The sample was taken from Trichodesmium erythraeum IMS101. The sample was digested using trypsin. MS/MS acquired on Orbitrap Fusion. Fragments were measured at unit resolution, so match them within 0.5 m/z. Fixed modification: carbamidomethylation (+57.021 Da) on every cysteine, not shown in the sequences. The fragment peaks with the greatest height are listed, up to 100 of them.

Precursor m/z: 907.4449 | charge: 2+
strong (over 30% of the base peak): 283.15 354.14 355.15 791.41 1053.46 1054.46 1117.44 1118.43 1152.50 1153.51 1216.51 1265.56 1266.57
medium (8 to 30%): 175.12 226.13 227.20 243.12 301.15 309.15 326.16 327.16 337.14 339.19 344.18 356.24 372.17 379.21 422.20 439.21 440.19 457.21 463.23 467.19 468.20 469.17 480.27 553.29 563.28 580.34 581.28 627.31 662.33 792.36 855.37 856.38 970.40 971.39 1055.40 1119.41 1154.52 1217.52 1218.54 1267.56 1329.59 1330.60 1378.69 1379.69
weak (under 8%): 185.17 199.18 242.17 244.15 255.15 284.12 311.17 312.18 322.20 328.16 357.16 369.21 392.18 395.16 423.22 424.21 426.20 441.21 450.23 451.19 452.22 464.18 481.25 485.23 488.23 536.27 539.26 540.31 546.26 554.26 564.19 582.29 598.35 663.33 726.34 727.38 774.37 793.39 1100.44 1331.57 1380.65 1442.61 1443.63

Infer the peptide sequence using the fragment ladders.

A neutral mass of 1812.875 Da follows from the precursor at m/z 907.4449 with charge 2+.

y-ion series, C-terminus onward, starting at 19.018 (water plus a proton):
y1 175.12: +156.10 = R
y2 322.20: +147.08 = F
y3 379.21: +57.01 = G
y4 480.27: +101.06 = T
y5 627.31: +147.04 = perhaps F, or M(+15.99)
y6 726.34: +99.03 = V
y7 855.37: +129.03 = E
y8 970.40: +115.03 = D
y9 1117.44: +147.04 = F
y10 1216.51: +99.07 = V
y11 1329.59: +113.08 = L/I
y12 1442.61: +113.02 = L/I
Whole peptide (MH+) minus the last y ion: 371.27 = an unresolved gap

b series, N-terminal end first, starting from the mass of a proton (1.007):
b(n) 301.15: +300.14 = a gap that could be H + Y, or N + W
b(n) 372.17: +71.02 = A
b(n) 485.23: +113.06 = L/I
b(n) 598.35: +113.12 = L/I

Putting the steps together: {300.14}ALLVFDEV{147.04}TGFR. This is not a full sequence. Each L may be isoleucine.

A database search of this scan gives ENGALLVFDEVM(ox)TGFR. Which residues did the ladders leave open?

300.14 = ENG (calculated 300.107)
147.04 = M(ox) (calculated 147.035)
Calculated mass 1812.872 Da; observed 1812.875 Da.

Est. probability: 99%
Ions assigned:
175.12  y1
226.13  b2-18
283.15  b3-18
301.15  b3
322.20  y2
344.18  a4
354.14  b4-18
372.17  b4
379.21  y3
457.21  a5
463.23  y4-17
467.19  b5-18
468.20  b5-17
469.17  b5-17 M+1
480.27  y4
481.25  y4 M+1
485.23  b5
580.34  b6-18
581.28  b6-17
582.29  b6-17 M+1
598.35  b6
627.31  y5
726.34  y6
855.37  y7
856.38  y7 M+1
970.40  y8
971.39  y8 M+1
1100.44  y9-17
1117.44  y9
1118.43  y9 M+1
1216.51  y10
1217.52  y10 M+1
1329.59  y11
1442.61  y12